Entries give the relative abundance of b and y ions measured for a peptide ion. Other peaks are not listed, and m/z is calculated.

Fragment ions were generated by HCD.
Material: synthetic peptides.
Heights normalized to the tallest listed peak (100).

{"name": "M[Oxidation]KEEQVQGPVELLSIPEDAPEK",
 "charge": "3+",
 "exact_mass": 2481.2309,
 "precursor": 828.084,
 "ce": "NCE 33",
 "peaks": [[785.368,100,"y7"],[985.484,36,"y9"],[373.208,34,"y3"],[276.155,20,"y2"],[444.245,19,"y4"],[898.452,18,"y8"],[1098.568,18,"y10"],[636.300,15,"b11(2+)"],[889.408,15,"b7"],[393.187,13,"y7(2+)"],[761.350,12,"b6"],[946.430,11,"b8"],[1211.652,9,"y11"],[559.272,8,"y5"],[147.113,8,"y1"],[692.842,7,"b12(2+)"],[405.180,7,"b3"],[1271.594,6,"b11"],[276.138,5,"b2"],[571.779,4,"b10(2+)"],[662.281,4,"b5"],[1340.694,3,"y12"],[534.223,3,"b4"]]}

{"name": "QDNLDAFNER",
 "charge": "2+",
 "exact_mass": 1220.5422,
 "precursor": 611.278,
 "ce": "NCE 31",
 "peaks": [[751.337,100,"y6"],[636.310,78,"y5"],[175.119,44,"y1"],[565.273,40,"y4"],[978.464,39,"y8"],[244.093,37,"b2"],[418.204,33,"y3"],[358.136,20,"b3"],[1093.491,18,"y9"],[864.421,17,"y7"],[304.162,4,"y2"],[471.220,2,"b4"],[586.247,1,"b5"],[804.352,1,"b7"]]}

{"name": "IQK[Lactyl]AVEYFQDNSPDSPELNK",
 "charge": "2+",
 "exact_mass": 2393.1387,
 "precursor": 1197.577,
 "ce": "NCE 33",
 "peaks": [[442.266,100,"b3"],[899.447,77,"y8"],[600.335,51,"y5"],[687.367,41,"y6"],[242.150,32,"b2"],[1100.522,29,"y10"],[1215.549,25,"y11"],[1653.739,25,"y14"],[374.240,21,"y3"],[1490.676,18,"y13"],[513.303,18,"b4"],[986.479,16,"y9"],[261.156,16,"y2"],[612.372,15,"b5"],[147.113,15,"y1"]]}

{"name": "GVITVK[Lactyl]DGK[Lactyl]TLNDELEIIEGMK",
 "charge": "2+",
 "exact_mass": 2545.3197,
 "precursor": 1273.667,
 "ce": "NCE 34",
 "peaks": [[577.301,100,"y5"],[464.217,79,"y4"],[335.175,75,"y3"],[371.229,74,"b4"],[690.385,73,"y6"],[819.428,47,"y7"],[1504.756,45,"y13"],[270.181,44,"b3"],[1290.625,34,"y11"],[1761.894,30,"y15"],[1403.709,29,"y12"],[1061.555,28,"y9"],[157.097,28,"b2"],[1176.582,25,"y10"],[147.113,23,"y1"],[932.512,20,"y8"],[278.153,14,"y2"],[470.297,14,"b5"],[1876.921,11,"y16"],[670.413,7,"b6"]]}

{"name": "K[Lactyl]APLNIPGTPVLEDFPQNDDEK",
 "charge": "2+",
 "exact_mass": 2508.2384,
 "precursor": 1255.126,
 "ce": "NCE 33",
 "peaks": [[845.364,100,"y7"],[1800.829,86,"y16"],[992.432,73,"y8"],[709.424,53,"b6"],[1545.707,44,"y13"],[596.340,24,"b5"],[1349.586,20,"y11"],[369.213,18,"b3"],[1107.459,17,"y9"],[1236.501,16,"y10"],[272.160,11,"b2"],[620.252,10,"y5"]]}

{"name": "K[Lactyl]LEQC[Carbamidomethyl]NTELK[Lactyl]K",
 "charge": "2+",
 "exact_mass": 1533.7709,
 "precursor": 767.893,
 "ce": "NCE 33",
 "peaks": [[314.207,100,"b2"],[347.229,91,"y2"],[443.250,83,"b3"],[460.313,55,"y3"],[804.446,37,"y6"],[147.113,36,"y1"],[690.403,29,"y5"],[589.356,28,"y4"],[571.309,9,"b4"],[1075.472,5,"b8"]]}

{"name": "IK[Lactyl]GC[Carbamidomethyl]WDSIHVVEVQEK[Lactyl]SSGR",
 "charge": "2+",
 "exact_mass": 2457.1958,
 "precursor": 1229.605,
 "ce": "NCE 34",
 "peaks": [[1190.601,100,"y10"],[1426.729,98,"y12"],[1268.609,62,"b10"],[1289.670,58,"y11"],[1091.533,57,"y9"],[175.119,47,"y1"],[863.422,29,"y7"],[314.207,27,"b2"],[962.490,27,"y8"],[1626.845,24,"y14"],[606.321,16,"y5"],[1539.812,14,"y13"],[735.363,12,"y6"],[406.204,11,"y4"],[1741.871,10,"y15"],[371.229,9,"b3"],[319.172,6,"y3"]]}

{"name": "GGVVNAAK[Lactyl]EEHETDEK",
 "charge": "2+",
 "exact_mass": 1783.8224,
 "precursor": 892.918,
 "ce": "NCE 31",
 "peaks": [[214.119,100,"b3"],[276.155,45,"y2"],[786.363,40,"y13(2+)"],[1287.570,35,"y10"],[1016.417,29,"y8"],[1472.650,29,"y12"],[313.187,27,"b4"],[758.332,26,"y6"],[1216.533,25,"y9"],[1358.607,24,"y11"],[147.113,20,"y1"],[887.374,19,"y7"],[492.230,19,"y4"],[621.273,17,"y5"],[736.829,17,"y12(2+)"],[498.267,15,"b6"],[644.289,12,"y10(2+)"],[1509.682,7,"b14"],[679.807,6,"y11(2+)"],[1293.607,6,"b12"],[1571.718,5,"y13"],[391.182,5,"y3"],[569.304,3,"b7"],[1027.505,3,"b10"],[427.230,3,"b5"],[769.420,2,"b8"],[115.050,2,"b2"],[1164.564,1,"b11"],[898.463,1,"b9"],[864.408,1,"y15(2+)"]]}

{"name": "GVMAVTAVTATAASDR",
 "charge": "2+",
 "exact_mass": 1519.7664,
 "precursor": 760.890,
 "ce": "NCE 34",
 "peaks": [[1063.538,100,"y11"],[792.385,55,"y8"],[891.453,48,"y9"],[175.119,47,"y1"],[962.490,37,"y10"],[1162.606,36,"y12"],[288.138,33,"b3"],[359.175,29,"b4"],[691.337,16,"y7"],[1233.643,14,"y13"],[620.300,13,"y6"],[157.097,9,"b2"],[448.215,7,"y4"],[729.396,6,"b8"],[519.252,5,"y5"],[630.328,5,"b7"],[377.178,4,"y3"]]}

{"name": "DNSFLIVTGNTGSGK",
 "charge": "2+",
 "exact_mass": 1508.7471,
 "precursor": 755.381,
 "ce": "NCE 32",
 "peaks": [[933.500,100,"y10"],[147.113,87,"y1"],[721.348,64,"y8"],[820.416,47,"y9"],[317.109,37,"b3"],[230.077,35,"b2"],[348.188,28,"y4"],[577.262,26,"b5"],[464.178,25,"b4"],[620.300,15,"y7"],[1046.584,12,"y11"],[563.278,10,"y6"],[410.712,10,"y9(2+)"],[204.134,9,"y2"],[291.166,6,"y3"],[789.414,6,"b7"],[947.483,4,"b9"]]}